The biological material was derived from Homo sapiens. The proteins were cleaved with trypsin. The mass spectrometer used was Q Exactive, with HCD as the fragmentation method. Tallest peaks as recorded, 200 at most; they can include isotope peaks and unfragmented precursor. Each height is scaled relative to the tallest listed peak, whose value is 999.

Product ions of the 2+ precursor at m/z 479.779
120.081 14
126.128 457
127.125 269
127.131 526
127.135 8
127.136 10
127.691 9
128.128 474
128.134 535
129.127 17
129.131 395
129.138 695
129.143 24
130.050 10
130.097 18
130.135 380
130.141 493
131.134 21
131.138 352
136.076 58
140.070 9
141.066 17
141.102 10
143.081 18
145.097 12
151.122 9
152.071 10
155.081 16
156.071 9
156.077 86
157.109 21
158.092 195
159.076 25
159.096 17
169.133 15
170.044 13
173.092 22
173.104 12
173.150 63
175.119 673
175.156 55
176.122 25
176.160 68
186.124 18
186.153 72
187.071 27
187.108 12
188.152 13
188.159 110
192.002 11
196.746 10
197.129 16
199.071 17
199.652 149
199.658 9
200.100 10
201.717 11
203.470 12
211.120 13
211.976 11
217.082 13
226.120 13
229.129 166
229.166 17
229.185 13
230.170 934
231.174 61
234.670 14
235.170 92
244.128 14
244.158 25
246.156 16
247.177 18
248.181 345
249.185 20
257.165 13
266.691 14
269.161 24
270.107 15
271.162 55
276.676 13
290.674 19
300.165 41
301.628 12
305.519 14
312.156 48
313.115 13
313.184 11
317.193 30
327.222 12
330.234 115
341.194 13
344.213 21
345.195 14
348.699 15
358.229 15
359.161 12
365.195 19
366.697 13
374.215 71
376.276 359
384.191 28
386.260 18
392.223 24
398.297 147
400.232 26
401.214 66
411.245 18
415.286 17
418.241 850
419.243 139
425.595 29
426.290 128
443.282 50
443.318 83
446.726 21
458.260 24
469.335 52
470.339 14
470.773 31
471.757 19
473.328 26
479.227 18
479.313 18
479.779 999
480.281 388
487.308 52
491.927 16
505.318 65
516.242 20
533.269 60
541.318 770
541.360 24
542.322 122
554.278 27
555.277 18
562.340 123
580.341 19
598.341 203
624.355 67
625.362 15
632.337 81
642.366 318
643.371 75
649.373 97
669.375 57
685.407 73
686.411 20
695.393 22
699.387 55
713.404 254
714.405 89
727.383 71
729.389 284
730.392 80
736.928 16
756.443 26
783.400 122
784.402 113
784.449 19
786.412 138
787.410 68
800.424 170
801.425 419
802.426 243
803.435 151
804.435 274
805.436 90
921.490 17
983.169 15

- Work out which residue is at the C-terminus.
  Arginine, written R.

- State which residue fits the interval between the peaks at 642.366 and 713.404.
  Peak-to-peak difference 71.038; matches alanine (A), residue mass 71.037.

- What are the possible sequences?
  1. [+229.1629]-PVDTAAR - 0.99

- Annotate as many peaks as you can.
  175.119 is y1, 246.156 is y2, 317.193 is y3, 418.241 is y4, 533.269 is y5, 632.337 is y6, 327.222 is b1, 426.290 is b2, 541.318 is b3, 642.366 is b4, 713.404 is b5, 157.109 is y1-H2O, 158.092 is y1-NH3, 229.129 is y2-NH3, 300.165 is y3-NH3, 400.232 is y4-H2O, 401.214 is y4-NH3, 516.242 is y5-NH3, 624.355 is b4-H2O, 695.393 is b5-H2O, 398.297 is a2, 685.407 is a5, 470.773 is precursor-H2O^2, 479.779 is precursor^2, 143.081 is internal AA, 145.097 is internal TA-CO, 155.081 is internal TA-H2O, 173.092 is internal TA, 199.071 is internal DT-H2O, 217.082 is internal DT, 226.120 is internal TAA-H2O, 244.128 is internal TAA, 230.170 is tag ion, 126.128 is reporter ion, 127.125 is reporter ion, 127.131 is reporter ion, 127.135 is reporter ion, 127.136 is reporter ion, 128.128 is reporter ion, 128.134 is reporter ion, 129.127 is reporter ion, 129.131 is reporter ion, 129.138 is reporter ion, 129.143 is reporter ion, 130.135 is reporter ion, 130.141 is reporter ion, 131.134 is reporter ion, 131.138 is reporter ion, 159.096 is y1-NH3 M+1, 176.122 is y1 M+1, 231.174 is tag ion M+1, 419.243 is y4 M+1, 480.281 is precursor^2 M+1, 542.322 is b3 M+1, 625.362 is b4-H2O M+1, 643.371 is b4 M+1, 686.411 is a5 M+1, 714.405 is b5 M+1

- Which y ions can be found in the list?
  y1, y2, y3, y4, y5 and y6.